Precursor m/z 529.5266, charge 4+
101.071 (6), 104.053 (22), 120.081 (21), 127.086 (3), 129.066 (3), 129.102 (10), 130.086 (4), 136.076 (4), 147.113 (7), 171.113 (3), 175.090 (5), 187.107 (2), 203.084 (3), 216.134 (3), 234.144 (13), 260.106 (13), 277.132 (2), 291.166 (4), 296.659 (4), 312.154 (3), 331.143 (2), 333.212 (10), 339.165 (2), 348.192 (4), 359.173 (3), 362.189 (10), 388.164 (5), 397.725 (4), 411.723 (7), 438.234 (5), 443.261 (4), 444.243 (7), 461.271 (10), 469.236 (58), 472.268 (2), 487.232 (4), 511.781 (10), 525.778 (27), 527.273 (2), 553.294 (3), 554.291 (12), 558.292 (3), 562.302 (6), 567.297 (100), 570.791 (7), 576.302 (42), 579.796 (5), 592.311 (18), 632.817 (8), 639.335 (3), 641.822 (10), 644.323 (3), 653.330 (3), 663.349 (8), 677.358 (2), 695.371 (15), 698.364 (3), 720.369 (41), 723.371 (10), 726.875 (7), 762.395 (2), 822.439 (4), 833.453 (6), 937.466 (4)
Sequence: AMIRGGHVDLTMLGAMQVSK
Estimated probability: 0.99
Modifications: none
Elemental formula: C89H155N27O26S3
Error: -1.2 ppm
Share of listed intensity explained: 82%
Cleavages seen: 15 of 19
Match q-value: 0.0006
Protein: Succinyl-CoA:3-ketoacid coenzyme A transferase 1, mitochondrial (OXCT1, P55809)
Specificity: one end was not made by the enzyme
Order not fixed by the main ion series: A1-M2, I3-R4, G5-H7
Peak identities:
147.113 y1
234.144 y2
333.212 y3
461.271 y4
592.311 y5
296.659 y5++
663.349 y6
720.369 y7
833.453 y8
203.084 b2
472.268 b4
723.371 b7
362.189 b7++
822.439 b8
411.723 b8++
937.466 b9
469.236 b9++
525.778 b10++
576.302 b11++
641.822 b12++
698.364 b13++
726.875 b14++
762.395 b15++
129.102 y1-H2O
130.086 y1-NH3
216.134 y2-H2O
443.261 y4-H2O
444.243 y4-NH3
567.297 b11-H2O++
632.817 b12-H2O++
175.090 a2
695.371 a7
129.066 GA internal
171.113 LG internal
187.107 VS internal
260.106 MQ internal
331.143 AMQ internal
359.173 MQV internal
388.164 GAMQ internal
101.071 Q immonium
104.053 M immonium

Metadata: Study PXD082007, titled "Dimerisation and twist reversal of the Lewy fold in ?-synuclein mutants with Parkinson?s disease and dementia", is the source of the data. The sample originates from Homo sapiens. The peptides result from digestion with trypsin. Peptides were fragmented with HCD.